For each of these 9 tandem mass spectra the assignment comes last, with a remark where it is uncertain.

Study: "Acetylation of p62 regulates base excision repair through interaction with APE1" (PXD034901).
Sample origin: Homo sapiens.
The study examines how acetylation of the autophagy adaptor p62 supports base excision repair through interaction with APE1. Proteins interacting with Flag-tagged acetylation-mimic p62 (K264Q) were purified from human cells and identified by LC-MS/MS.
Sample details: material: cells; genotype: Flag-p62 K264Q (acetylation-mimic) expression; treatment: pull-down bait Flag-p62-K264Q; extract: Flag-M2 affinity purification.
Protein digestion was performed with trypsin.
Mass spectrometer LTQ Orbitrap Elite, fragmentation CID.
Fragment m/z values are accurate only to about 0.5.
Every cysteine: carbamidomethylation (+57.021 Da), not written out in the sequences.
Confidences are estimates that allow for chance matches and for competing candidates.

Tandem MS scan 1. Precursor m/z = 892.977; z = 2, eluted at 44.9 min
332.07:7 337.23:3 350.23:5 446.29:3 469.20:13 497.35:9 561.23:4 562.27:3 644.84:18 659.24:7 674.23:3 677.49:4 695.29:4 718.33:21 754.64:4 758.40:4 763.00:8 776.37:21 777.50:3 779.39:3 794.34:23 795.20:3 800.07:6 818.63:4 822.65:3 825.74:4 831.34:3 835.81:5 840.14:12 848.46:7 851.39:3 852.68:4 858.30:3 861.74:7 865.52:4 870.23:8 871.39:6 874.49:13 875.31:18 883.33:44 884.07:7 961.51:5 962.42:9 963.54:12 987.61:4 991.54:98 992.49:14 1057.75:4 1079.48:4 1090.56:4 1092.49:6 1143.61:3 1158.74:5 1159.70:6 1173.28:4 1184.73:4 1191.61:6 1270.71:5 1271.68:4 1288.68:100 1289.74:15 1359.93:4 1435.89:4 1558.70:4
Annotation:
ion	m/z
y12	1288.68
y9	991.54
b7	794.34
y13^2	718.33
b7-H2O	776.37
y12^2	644.84
y12 isotope	1289.74
y9 isotope	992.49
a4	469.20
b4	497.35
precursor-H2O^2	884.07
b3-H2O	332.07
y11	1191.61
y14^2	800.07
y12-H2O	1270.71
b3	350.23
y10	1090.56
b6	695.29
b6-H2O	677.49
y13	1435.89
b7 isotope	795.20
b7-H2O isotope	777.50
Ranking:
1. VSYFPTVPGVYIVS(+27.99)TK: 0.20
2. VSYFPTVPGVYIVST(+27.99)K: 0.15
Measured neutral mass: 1783.939 Da

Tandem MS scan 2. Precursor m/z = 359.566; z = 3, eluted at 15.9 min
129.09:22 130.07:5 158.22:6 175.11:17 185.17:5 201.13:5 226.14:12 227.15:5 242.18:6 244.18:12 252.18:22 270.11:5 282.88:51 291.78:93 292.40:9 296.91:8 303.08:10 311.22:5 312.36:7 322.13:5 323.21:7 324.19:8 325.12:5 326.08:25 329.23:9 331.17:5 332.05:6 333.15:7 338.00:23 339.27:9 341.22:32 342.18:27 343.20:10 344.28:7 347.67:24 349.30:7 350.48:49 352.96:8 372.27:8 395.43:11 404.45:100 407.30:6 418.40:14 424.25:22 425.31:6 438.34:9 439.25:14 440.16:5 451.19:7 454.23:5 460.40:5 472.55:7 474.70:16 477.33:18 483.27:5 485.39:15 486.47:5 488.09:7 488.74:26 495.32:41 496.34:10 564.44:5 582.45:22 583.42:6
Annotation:
ion	m/z
y8^2	404.45
y5^2	291.78
b5	495.32
b4	424.25
y5	582.45
b2-H2O	252.18
y1-H2O	129.09
b5-H2O	477.33
y4	485.39
y2-H2O	226.14
y2	244.18
b5 isotope	496.34
a3	339.27
y3	372.27
y5 isotope	583.42
b4 isotope	425.31
a2	242.18
y4 isotope	486.47
Ranking:
1. (+27.99)-LKPGAPLKPK: 0.85
Modified residues: formylation on the N-terminus
Calculated monoisotopic mass: 1075.6754 Da
Share of listed intensity explained: 44%
Species: Homo sapiens
Measured neutral mass: 1075.676 Da

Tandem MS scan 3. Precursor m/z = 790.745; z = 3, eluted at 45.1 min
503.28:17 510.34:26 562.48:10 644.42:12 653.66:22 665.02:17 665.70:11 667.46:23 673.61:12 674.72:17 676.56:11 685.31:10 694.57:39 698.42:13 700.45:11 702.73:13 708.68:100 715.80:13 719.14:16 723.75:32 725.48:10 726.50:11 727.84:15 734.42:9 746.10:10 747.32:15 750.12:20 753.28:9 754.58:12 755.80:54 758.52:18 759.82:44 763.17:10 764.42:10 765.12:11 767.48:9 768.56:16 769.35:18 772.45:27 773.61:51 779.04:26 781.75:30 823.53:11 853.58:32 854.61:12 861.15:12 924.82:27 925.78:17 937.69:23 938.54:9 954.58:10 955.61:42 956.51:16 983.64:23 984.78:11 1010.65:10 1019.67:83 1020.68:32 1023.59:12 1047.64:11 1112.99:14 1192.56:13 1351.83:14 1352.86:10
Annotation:
ion	m/z
y13^2	708.68
y9	1019.67
b11	955.61
y6	694.57
y9 isotope	1020.68
b11 isotope	956.51
b23^2	1112.99
b15	1351.83
b8	698.42
y7	823.53
b15^2 or y6-H2O	676.56
b15 isotope	1352.86
b13^2	562.48
Ranking:
1. ASGPGLNTTGVPAS(+27.99)LPVEFTIDAK: 0.35
Measured neutral mass: 2369.213 Da

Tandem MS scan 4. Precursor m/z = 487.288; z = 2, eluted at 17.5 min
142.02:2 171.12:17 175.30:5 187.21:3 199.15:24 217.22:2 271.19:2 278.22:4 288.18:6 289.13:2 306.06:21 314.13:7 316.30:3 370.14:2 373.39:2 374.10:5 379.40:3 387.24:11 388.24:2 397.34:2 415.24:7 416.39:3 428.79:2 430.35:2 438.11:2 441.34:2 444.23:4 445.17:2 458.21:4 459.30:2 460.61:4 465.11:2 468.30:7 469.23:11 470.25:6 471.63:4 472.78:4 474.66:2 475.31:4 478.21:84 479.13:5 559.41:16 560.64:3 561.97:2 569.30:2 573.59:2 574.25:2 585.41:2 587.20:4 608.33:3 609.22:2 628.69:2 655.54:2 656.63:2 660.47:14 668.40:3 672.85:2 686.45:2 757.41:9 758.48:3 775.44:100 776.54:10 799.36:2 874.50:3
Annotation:
ion	m/z
precursor-H2O^2	478.21
a5	559.41
y3	387.24
y2	288.18
y1	175.30
b5	587.20
b6-H2O	668.40
y2-NH3	271.19
b5-H2O	569.30
y6^2	373.39
y3 isotope	388.24
Ranking:
1. (+27.99)-VTTEKVLR: 0.40
2. VT(+27.99)TEKVLR: 0.15
3. VTT(+27.99)EKVLR: 0.05
Measured neutral mass: 972.561 Da

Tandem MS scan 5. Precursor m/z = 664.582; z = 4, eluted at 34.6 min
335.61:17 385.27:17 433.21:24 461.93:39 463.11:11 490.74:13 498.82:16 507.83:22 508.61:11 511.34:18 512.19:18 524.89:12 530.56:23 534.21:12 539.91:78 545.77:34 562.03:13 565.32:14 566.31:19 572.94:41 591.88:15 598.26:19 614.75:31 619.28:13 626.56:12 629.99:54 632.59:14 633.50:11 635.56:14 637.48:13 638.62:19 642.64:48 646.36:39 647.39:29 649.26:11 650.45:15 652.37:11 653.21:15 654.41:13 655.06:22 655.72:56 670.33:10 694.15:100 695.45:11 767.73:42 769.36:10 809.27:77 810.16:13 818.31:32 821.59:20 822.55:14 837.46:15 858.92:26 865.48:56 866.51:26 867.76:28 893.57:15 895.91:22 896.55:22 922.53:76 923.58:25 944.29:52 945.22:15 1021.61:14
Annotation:
ion	m/z
b12^2	694.15
y10	922.53
y9	865.48
y19^2	944.29
b13^2	767.73
y10^2	461.93
b14^3	545.77
b14^2	818.31
b15^2	867.76
y9 isotope	866.51
y10 isotope	923.58
b16^2	895.91
b9^2	507.83
y16^2	821.59
y6	598.26
y18^2	893.57
y13^2	635.56
y11	1021.61
y12^2	562.03
b5-H2O	652.37
b5	670.33
b6	769.36
Ranking:
1. (+27.99)-YRGQHVTGSPFQFTVGPLGEGGAHK: 0.80
Measured neutral mass: 2654.299 Da

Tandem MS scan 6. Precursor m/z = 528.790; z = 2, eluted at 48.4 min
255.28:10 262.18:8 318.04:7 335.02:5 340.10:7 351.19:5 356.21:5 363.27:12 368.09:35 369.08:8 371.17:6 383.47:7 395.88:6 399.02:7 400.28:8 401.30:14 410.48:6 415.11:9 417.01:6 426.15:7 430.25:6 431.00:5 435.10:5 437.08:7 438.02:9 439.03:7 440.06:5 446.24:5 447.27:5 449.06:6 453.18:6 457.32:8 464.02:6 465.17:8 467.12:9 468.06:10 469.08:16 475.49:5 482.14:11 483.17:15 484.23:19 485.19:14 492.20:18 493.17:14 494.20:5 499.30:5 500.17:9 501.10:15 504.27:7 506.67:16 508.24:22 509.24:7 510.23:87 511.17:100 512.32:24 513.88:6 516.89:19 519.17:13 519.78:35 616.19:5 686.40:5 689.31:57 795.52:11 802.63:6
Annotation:
ion	m/z
y5	689.31
precursor-H2O^2	519.78
y3	363.27
b6	795.52
b2	255.28
y2	262.18
Ranking:
1. (+27.99)-LLIYYTSR: 0.90
Modified residues: formylation on the N-terminus
Calculated monoisotopic mass: 1055.5651 Da
Share of listed intensity explained: 16%
Measured neutral mass: 1055.565 Da

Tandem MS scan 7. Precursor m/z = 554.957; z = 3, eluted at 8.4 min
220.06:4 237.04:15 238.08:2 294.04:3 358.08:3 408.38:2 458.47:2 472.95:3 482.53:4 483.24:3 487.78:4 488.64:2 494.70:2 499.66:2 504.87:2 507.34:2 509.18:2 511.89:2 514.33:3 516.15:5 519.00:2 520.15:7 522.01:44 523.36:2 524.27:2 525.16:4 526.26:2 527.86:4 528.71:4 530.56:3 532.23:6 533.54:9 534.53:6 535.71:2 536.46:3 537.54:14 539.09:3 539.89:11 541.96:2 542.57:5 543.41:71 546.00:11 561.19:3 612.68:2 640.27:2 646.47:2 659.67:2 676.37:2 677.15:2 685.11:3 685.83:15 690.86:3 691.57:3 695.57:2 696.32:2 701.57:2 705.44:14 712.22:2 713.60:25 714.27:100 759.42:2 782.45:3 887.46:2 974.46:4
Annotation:
ion	m/z
y14^2	714.27
y15^3	522.01
y13^2	685.83
b2	237.04
b11^2	532.23
y9	974.46
y9^2	487.78
b3	294.04
y3	358.08
y15^2	782.45
b6	561.19
y8	887.46
Ranking:
1. VHGPGIQSGT(+27.99)TNKPNK: 0.50
2. VHGPGIQSGTT(+27.99)NKPNK: 0.30
3. VHGPGIQS(+27.99)GTTNKPNK: 0.05
Species: Homo sapiens
Measured neutral mass: 1661.849 Da

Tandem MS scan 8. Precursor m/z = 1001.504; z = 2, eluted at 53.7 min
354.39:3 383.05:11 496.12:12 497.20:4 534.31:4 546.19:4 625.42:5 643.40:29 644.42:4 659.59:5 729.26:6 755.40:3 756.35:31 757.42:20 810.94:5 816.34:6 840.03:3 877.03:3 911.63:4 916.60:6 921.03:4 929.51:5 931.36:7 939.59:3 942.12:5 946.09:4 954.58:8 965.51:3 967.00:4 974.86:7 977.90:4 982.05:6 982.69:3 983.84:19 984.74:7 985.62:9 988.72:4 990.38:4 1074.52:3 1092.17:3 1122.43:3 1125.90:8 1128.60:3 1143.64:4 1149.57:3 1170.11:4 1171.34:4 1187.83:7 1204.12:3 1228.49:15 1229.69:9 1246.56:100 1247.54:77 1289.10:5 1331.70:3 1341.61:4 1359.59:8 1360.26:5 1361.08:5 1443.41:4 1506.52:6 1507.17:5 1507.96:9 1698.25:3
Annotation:
ion	m/z
y11	1246.56
y11 isotope	1247.54
b7	756.35
b6	643.40
y11-H2O	1228.49
b5	496.12
b4	383.05
y11-H2O isotope	1229.69
y12	1359.59
y7	816.34
y6	729.26
b6-H2O	625.42
y8	929.51
y12-H2O	1341.61
b5 isotope	497.20
b6 isotope	644.42
y10	1149.57
y9-H2O	1074.52
Ranking:
1. (+27.99)-SPGIIFIPGYLSYM(+15.99)NGTK: 0.90
Modified residues: formylation on the N-terminus and oxidation on M14
Calculated monoisotopic mass: 2000.9918 Da
Share of listed intensity explained: 57%
Species: Homo sapiens
Measured neutral mass: 2000.993 Da

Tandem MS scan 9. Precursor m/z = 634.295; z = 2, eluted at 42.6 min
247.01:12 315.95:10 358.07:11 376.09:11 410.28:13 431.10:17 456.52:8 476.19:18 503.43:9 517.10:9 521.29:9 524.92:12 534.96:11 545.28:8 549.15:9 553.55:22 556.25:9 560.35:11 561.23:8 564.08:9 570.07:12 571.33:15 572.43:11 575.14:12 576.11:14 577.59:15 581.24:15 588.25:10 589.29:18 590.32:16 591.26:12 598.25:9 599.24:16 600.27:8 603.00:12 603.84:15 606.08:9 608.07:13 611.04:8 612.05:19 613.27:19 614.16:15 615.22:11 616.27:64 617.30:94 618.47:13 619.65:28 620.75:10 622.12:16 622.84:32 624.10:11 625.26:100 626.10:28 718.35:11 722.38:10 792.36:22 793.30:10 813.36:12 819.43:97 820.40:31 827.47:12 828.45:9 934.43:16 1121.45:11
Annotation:
ion	m/z
precursor-H2O^2	625.26
y7	819.43
y7 isotope	820.40
b7	792.36
y4	476.19
b4-H2O	431.10
y8	934.43
y7^2	410.28
b2	247.01
y5	575.14
b10	1121.45
b7 isotope	793.30
y6	722.38
Ranking:
1. (+27.99)-AFSDPFVEAEK: 0.70
2. AFS(+27.99)DPFVEAEK: 0.10
Measured neutral mass: 1266.575 Da